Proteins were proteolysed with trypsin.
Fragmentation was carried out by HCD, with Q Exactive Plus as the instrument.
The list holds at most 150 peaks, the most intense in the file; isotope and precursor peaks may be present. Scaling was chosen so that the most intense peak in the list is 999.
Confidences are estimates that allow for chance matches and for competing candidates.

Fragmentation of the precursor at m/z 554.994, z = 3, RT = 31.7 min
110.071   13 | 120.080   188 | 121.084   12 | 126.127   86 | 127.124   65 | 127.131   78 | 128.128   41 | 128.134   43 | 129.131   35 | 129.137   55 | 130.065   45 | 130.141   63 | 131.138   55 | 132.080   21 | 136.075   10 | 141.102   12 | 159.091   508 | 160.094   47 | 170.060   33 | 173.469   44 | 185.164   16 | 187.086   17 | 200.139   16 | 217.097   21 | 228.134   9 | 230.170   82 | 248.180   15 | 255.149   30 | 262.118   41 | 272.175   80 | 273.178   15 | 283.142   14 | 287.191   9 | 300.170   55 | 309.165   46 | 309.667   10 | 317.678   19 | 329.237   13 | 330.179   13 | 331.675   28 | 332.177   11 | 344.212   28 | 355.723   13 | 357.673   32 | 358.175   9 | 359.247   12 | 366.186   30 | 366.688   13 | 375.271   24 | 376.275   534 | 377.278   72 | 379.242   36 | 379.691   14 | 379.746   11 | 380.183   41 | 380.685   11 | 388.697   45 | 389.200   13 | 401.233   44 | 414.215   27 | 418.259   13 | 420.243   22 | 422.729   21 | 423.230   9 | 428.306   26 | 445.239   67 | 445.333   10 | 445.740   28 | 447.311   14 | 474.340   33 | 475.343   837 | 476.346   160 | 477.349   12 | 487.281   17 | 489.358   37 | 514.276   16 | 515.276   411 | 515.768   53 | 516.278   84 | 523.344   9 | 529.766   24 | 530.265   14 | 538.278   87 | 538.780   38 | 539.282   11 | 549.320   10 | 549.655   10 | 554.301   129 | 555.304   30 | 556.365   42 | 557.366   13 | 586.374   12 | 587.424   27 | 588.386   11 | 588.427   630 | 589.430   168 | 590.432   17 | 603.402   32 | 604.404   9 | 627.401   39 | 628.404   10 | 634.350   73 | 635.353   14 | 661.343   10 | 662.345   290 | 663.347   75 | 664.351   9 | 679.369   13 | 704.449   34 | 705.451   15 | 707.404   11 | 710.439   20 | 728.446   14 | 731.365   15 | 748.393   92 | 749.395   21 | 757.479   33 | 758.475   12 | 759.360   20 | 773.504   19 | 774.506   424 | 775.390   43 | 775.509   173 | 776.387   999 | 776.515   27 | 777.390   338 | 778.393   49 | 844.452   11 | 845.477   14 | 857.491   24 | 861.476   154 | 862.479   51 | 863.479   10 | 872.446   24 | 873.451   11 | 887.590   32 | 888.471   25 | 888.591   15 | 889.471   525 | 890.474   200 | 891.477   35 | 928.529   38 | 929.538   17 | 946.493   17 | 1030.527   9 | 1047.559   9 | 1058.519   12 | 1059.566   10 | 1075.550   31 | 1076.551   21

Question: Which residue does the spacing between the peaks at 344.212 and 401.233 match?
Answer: The residue mass of glycine (G) is 57.021, which matches the gap of 57.021.

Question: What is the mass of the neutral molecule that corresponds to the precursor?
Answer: The value is 1661.960 Da, the product of (m/z − 1.00728) and 3.

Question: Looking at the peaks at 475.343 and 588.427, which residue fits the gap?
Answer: Observed 113.084, residue mass 113.084, matched to leucine or isoleucine (L/I).

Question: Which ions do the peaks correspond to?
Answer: y1 = 376.28, y2 = 475.34, y3 = 588.43, y4 = 774.51, y5 = 887.59, b1 = 287.19, b2 = 344.21, b3 = 401.23, b4 = 515.28, b5 = 662.35, b6 = 776.39, b7 = 889.47, b8 = 1075.55, y1-17 = 359.25, y4-17 = 757.48, y4-17^2+ = 379.24, b6-17 = 759.36, b7-17 = 872.45, b8-17 = 1058.52, a4 = 487.28, a5 = 634.35, a6 = 748.39, a7 = 861.48, a8 = 1047.56, parent-17^3+ = 549.32, internal-NI-28 = 200.14, internal-NI = 228.13, internal-NF = 262.12, internal-IW-28 = 272.18, internal-IW = 300.17, internal-NIW = 414.22, imm(F) = 120.08, imm(W) = 159.09, whole tag = 230.17, reporter = 126.13, reporter = 127.12, reporter = 127.13, reporter = 128.13, reporter = 128.13, reporter = 129.13, reporter = 129.14, reporter = 130.14, reporter = 131.14, imm(F) isotope = 121.08, imm(W) isotope = 160.09, internal-IW-28 isotope = 273.18, y1 isotope = 377.28, y4-17^2+ isotope = 379.75, y2 isotope = 476.35, y2 2nd isotope = 477.35, b4 isotope = 516.28, parent-17^3+ isotope = 549.66, y3 isotope = 589.43, y3 2nd isotope = 590.43, a5 isotope = 635.35, b5 isotope = 663.35, b5 2nd isotope = 664.35, a6 isotope = 749.40, y4 isotope = 775.51, y4 2nd isotope = 776.52, b6 isotope = 777.39, b6 2nd isotope = 778.39, a7 isotope = 862.48, a7 2nd isotope = 863.48, b7-17 isotope = 873.45, y5 isotope = 888.59, b7 isotope = 890.47, b7 2nd isotope = 891.48, b8 isotope = 1076.55

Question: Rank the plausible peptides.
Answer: [TMT6plex]-GGGNFNIWLVK[TMT6plex]
Confidence: 99%

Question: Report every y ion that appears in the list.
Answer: y1, y2, y3, y4 and y5.

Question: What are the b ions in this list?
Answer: b1, b2, b3, b4, b5, b6, b7 and b8.

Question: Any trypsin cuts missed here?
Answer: The peptide contains none.